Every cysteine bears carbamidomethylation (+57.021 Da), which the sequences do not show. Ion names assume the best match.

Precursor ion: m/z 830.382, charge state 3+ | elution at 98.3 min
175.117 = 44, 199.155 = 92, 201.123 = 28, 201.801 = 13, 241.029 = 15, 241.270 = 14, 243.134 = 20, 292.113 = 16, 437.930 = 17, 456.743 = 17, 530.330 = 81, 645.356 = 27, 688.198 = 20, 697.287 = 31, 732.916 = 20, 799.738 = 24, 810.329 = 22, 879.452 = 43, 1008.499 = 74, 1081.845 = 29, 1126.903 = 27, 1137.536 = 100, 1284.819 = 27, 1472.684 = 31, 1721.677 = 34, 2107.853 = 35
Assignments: {"175.117": "y(1) +R", "530.330": "y(4) +ELI", "645.356": "y(5) +D", "879.452": "y(7) +SF", "1008.499": "y(8) +E", "1137.536": "y(9) +E", "810.329": "b(8)", "201.123": "int(SL)", "243.134": "int(LE)"}
Suggested sequence: MGGMTAFNSLNDLEESFDELIR (0.90)
Modifications: none
Molecular formula: C106H165N27O38S2
Theoretical neutral mass: 2488.1250 Da
Explained intensity: 49%
Cleavages seen: 7 of 21
Protein's organism: Schistosoma mansoni
Stretches of unproven order: M1-N8, S9-L13, S16-F17, E19-I21

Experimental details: The sample is from Schistosoma mansoni. Sample details: material: esophageal fragment; time: adult, 45 days after mouse infection. Digestion was done with trypsin.